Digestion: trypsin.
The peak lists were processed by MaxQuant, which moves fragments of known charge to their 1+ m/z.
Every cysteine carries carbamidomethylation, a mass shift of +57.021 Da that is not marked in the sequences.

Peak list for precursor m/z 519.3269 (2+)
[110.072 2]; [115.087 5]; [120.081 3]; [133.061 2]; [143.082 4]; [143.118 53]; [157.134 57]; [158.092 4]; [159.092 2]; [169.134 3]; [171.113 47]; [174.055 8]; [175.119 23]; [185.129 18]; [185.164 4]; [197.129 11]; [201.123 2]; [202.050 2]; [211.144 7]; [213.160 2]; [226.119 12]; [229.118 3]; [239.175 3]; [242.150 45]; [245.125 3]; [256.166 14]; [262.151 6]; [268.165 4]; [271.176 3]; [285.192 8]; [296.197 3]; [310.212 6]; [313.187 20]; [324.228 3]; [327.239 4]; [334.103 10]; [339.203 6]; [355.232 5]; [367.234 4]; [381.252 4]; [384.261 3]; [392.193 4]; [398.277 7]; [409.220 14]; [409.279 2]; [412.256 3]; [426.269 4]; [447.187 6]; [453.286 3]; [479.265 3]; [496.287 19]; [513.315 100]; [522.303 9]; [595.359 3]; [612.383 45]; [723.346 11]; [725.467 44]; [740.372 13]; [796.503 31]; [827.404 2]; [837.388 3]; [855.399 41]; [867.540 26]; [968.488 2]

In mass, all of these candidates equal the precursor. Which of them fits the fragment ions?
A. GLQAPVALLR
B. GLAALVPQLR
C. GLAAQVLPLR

B. How many b and y ions does each candidate match? 3 for A, 10 for B and 7 for C.

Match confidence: almost certain, 99%
Identified fragments: 115.087 is int(AA-28); 143.082 is int(AA); 143.118 is a2; 157.134 is int(LA-28); 158.092 is y1-17; 169.134 is int(VP-28); 171.113 is b2; 175.119 is y1; 185.129 is int(LA); 185.164 is int(LV-28); 197.129 is int(VP); 213.160 is int(LV); 226.119 is int(PQ); 242.150 is b3; 256.166 is int(LAA); 271.176 is y2-17; 285.192 is a4; 310.212 is int(LVP); 313.187 is b4; 339.203 is int(PQL); 355.232 is int(AALV); 381.252 is int(ALVP); 398.277 is a5; 426.269 is b5; 496.287 is y4-17; 513.315 is y4; 595.359 is y5-17; 612.383 is y5; 725.467 is y6; 796.503 is y7; 867.540 is y8